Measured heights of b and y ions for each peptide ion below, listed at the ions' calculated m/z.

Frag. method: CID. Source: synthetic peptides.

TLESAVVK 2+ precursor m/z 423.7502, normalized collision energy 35
[147.1128, 2] y1
[215.1390, 30] b2
[246.1812, 1] y2
[344.1816, 3] b3
[345.2496, 1] y3
[373.2263, 4] y7++
[416.2867, 1] y4
[503.3188, 10] y5
[601.3192, 1] b6
[632.3614, 100] y6
[700.3876, 1] b7
[745.4454, 2] y7

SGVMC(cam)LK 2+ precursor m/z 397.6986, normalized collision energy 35
[145.0608, 8] b2
[147.1128, 3] y1
[244.1292, 26] b3
[260.1969, 2] y2
[325.6718, 30] y5++
[354.1826, 2] y6++
[375.1697, 4] b4
[420.2275, 15] y3
[535.2003, 2] b5
[551.2680, 100] y4
[648.2844, 5] b6
[650.3364, 27] y5
[707.3578, 6] y6

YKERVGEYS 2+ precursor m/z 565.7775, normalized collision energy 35
[269.1132, 12] y2
[292.1656, 10] b2
[398.1558, 3] y3
[420.1983, 2] y7++
[421.2082, 7] b3
[431.7245, 10] b7++
[455.1772, 6] y4
[484.2458, 27] y8++
[513.2562, 100] b8++
[554.2457, 7] y5
[577.3093, 7] b4
[676.3777, 10] b5
[710.3468, 16] y6
[733.3992, 6] b6
[839.3893, 62] y7
[862.4418, 30] b7
[967.4843, 2] y8
[1025.5051, 3] b8

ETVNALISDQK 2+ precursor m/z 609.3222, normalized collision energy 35
[231.0975, 2] b2
[275.1714, 7] y2
[390.1983, 23] y3
[444.2089, 3] b4
[477.2303, 100] y4
[494.2771, 6] y9++
[515.2460, 5] b5
[544.8010, 1] y10++
[590.3144, 56] y5
[628.3301, 4] b6
[703.3985, 38] y6
[741.4141, 14] b7
[774.4356, 16] y7
[828.4462, 6] b8
[888.4785, 19] y8
[943.4731, 7] b9
[987.5469, 7] y9
[1071.5317, 2] b10

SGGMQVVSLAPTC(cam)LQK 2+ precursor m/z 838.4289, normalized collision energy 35
[333.1227, 1] b4
[388.2554, 1] y3
[461.1813, 3] b5
[548.2861, 3] y4
[560.2497, 12] b6
[649.3338, 1] y5
[659.3181, 25] b7
[672.3712, 2] y12++
[746.3502, 100] b8
[794.9129, 2] y15++
[817.4236, 72] y7
[859.4342, 15] b9
[930.5077, 57] y8
[1017.5397, 53] y9
[1116.6082, 32] y10
[1128.5718, 1] b12
[1215.6765, 9] y11
[1288.6024, 1] b13
[1343.7351, 2] y12
[1401.6865, 3] b14
[1529.7451, 6] b15
[1531.7971, 1] y14

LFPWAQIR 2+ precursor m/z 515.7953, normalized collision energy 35
[261.1598, 7] b2
[385.7190, 100] y6++
[487.2987, 4] y4
[770.4308, 23] y6

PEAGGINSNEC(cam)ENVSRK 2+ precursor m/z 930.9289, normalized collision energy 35
[298.1397, 5] b3
[303.2139, 1] y2
[355.1612, 1] b4
[390.2459, 8] y3
[412.1827, 3] b5
[489.3144, 4] y4
[511.2402, 2] y8++
[525.2667, 10] b6
[568.2617, 1] y9++
[603.3573, 18] y5
[611.7776, 3] y10++
[639.3097, 7] b7
[668.7991, 4] y11++
[725.3412, 2] y12++
[726.3417, 5] b8
[732.3999, 8] y6
[753.8519, 5] y13++
[782.3626, 21] y14++
[817.8812, 100] y15++
[840.3846, 6] b9
[857.8761, 36] b16++
[882.4025, 18] y16++
[892.4305, 25] y7
[969.4272, 7] b10
[1021.4731, 15] y8
[1129.4579, 2] b11
[1135.5160, 17] y9
[1222.5481, 22] y10
[1258.5005, 9] b12
[1336.5909, 44] y11
[1372.5433, 4] b13
[1449.6750, 3] y12
[1471.6118, 6] b14
[1506.6965, 7] y13
[1563.7180, 6] y14
[1634.7551, 5] y15

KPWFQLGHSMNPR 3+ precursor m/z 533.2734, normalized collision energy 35
[226.1550, 4] b2
[272.1717, 3] y2
[371.1767, 10] y6++
[386.2146, 3] y3
[399.6874, 4] y7++
[456.2294, 2] y8++
[497.7665, 8] b8++
[517.2551, 10] y4
[520.2587, 3] y9++
[541.2825, 3] b9++
[559.3027, 2] b4
[593.7929, 19] y10++
[604.2872, 29] y5
[663.8242, 3] b11++
[687.3613, 33] b5
[735.3589, 100] y12++
[741.3461, 5] y6
[798.3676, 7] y7
[800.4454, 3] b6
[857.4669, 7] b7
[911.4516, 2] y8
[1039.5101, 1] y9
[1186.5786, 1] y10